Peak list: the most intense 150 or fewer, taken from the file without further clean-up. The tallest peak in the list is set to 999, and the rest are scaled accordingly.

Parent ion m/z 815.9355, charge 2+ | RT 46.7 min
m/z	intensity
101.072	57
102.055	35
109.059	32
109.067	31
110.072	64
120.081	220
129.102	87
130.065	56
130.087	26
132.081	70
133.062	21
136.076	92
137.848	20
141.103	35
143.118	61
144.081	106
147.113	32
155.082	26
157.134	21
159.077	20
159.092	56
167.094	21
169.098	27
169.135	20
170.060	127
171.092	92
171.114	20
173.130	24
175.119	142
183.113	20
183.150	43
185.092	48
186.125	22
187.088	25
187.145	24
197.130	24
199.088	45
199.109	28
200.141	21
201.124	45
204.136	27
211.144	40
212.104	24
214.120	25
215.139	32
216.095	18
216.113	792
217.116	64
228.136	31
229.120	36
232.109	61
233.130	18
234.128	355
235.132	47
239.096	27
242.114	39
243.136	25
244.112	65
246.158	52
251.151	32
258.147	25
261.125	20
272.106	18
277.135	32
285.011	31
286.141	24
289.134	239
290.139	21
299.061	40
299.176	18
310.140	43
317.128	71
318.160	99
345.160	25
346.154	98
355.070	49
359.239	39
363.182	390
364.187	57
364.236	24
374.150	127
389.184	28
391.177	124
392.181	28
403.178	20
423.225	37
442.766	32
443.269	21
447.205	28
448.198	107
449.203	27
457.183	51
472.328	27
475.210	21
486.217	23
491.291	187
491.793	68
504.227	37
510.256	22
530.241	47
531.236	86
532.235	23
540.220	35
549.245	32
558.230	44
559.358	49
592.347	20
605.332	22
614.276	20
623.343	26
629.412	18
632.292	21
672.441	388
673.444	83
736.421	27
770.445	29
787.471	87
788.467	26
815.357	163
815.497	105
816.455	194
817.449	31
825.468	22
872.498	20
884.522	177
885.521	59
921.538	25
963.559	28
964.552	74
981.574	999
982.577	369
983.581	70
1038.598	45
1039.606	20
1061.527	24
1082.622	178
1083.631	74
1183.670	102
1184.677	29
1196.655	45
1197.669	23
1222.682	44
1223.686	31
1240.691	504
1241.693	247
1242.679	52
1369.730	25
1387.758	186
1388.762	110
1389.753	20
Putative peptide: (+57.02)-WFGTTPPDLSLIAR
Confidence in the match: 80%
Measured neutral mass: 1629.856 Da
Annotation:
ion	m/z
y1	175.119
y2	246.158
y3	359.239
y4	472.328
y5	559.358
y6	672.441
y7	787.471
y8	884.522
y8^2	442.766
y9	981.574
y9^2	491.291
y10	1082.622
y11	1183.670
y12	1240.691
y13	1387.758
b1	244.112
b2	391.177
b3	448.198
b4	549.245
y7-NH3	770.445
y9-H2O	963.559
y9-NH3	964.552
y12-H2O	1222.682
b4-H2O	531.236
a1	216.113
a2	363.182
internal GT	159.077
internal TP-CO	171.114
internal LS-CO	173.130
internal LS-H2O	183.113
internal TP	199.109
internal LS	201.124
internal DL	229.120
internal PPD	310.140
internal PPDL	423.225
internal PPDLS	510.256
internal PPDLSL	623.343
immonium F	120.081
immonium W	159.092
a1 M+1	217.116
a2 M+1	364.187
b2 M+1	392.181
y8^2 M+1	443.269
b3 M+1	449.203
y9^2 M+1	491.793
b4-H2O M+1	532.235
y6 M+1	673.444
y7 M+1	788.467
y8 M+1	885.521
y9 M+1	982.577
y9 M+2	983.581
y10 M+1	1083.631
y11 M+1	1184.677
y12-H2O M+1	1223.686
y12 M+1	1241.693
y13 M+1	1388.762
y13 M+2	1389.753

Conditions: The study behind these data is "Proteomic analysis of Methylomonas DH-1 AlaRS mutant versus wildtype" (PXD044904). Organism(s): Methylomonas sp. The peptides result from digestion with trypsin. Instrument = Q Exactive Plus; fragmentation = HCD.